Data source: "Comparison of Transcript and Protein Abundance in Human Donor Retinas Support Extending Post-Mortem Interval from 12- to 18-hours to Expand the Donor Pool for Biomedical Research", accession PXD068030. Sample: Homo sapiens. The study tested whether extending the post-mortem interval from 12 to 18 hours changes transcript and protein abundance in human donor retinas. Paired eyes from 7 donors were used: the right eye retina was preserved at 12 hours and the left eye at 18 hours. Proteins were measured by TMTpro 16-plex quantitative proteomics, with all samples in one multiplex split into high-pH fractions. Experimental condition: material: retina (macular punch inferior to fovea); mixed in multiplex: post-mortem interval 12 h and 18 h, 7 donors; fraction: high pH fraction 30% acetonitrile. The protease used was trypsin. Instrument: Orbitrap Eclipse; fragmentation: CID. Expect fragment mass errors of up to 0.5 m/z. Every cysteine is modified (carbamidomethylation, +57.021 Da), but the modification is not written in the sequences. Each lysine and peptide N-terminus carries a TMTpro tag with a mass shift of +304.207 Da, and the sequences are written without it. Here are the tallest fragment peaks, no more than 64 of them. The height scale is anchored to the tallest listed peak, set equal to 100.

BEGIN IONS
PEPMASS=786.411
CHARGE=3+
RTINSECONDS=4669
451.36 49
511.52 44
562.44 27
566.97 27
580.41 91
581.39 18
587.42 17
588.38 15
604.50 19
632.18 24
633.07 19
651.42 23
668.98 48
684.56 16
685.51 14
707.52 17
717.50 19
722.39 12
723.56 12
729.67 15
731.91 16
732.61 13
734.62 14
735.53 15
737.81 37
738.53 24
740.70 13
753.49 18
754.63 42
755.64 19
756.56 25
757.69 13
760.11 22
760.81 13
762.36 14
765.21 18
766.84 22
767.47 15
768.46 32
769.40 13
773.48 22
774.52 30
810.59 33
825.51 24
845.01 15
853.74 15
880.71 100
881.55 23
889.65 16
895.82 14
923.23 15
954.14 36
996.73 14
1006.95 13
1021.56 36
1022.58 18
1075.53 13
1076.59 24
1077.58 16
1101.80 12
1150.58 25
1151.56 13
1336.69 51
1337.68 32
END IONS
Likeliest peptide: QEPSMSWWPVSSAEK
Probability: 0.99
Alternative assignments: -
Modified residues: only the fixed ones; Chemical formula: C94[13C]14H163N21[15N]4O31S; Monoisotopic mass: 2356.2019 Da; Share of listed intensity explained: 53%; Bonds covered: 8 of 14; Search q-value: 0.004; Protein match: Integrin alpha-7 (ITGA7, Q13683); Measured neutral mass: 2356.211 Da; Stretches of unproven order: Q1-W7
Peak identities: 880.71 b13-H2O^2, 580.41 y2, 1336.69 b8, 451.36 y1, 668.98 b8^2, 511.52 y7^2, 1021.56 y7, 954.14 b14^2, 810.59 b11^2, 1337.68 b8 13C, 566.97 b7-H2O^2, 562.44 b2 or y2-H2O, 1150.58 b7, 825.51 y5, 738.53 y4, 651.42 y3, 766.84 b10^2, 717.50 b9^2, 604.50 y8^2, 581.39 y2 13C, 1022.58 y7 13C, 889.65 b13^2 or y13-H2O^2, 845.01 b12-H2O^2, 1151.56 b7 13C